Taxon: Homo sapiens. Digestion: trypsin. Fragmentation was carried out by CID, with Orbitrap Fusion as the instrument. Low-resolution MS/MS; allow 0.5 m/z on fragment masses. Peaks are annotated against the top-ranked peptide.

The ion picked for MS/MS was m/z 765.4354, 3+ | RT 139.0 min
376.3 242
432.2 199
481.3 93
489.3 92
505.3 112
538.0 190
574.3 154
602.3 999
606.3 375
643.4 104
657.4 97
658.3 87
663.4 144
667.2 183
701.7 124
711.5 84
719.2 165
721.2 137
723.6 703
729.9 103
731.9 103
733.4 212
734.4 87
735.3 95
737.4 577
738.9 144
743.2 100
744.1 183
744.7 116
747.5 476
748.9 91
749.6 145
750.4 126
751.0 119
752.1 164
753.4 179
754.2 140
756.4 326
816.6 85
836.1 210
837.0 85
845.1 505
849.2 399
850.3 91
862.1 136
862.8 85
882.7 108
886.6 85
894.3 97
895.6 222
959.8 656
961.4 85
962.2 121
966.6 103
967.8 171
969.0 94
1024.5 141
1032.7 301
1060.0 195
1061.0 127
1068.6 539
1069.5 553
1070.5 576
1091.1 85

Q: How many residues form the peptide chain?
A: A total of 13 residues.

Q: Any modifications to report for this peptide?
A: Yes: a TMT 6/10/11-plex tag on the N-terminus, a TMT 6/10/11-plex tag on K11 and a TMT 6/10/11-plex tag on K13.

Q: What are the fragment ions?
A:
- 376.3: y1 +K(tmt)
- 505.3: y2 +E
- 862.8: y3 +K(tmt)
- 723.6: y8^2+
- 845.1: y10^2+ +QD
- 606.3: b3 +(tmt)-FND
- 849.2: b5 +QD
- 895.6: b11^2+
- 602.3: y6^2+ or y11^3+
- 667.2: y7^2+ or b9^2+
- 959.8: y12^2+ or b12^2+
- 850.3: b5 M+1

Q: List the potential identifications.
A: (tmt)-FNDQDIEEIVK(tmt)EK(tmt), probability 0.99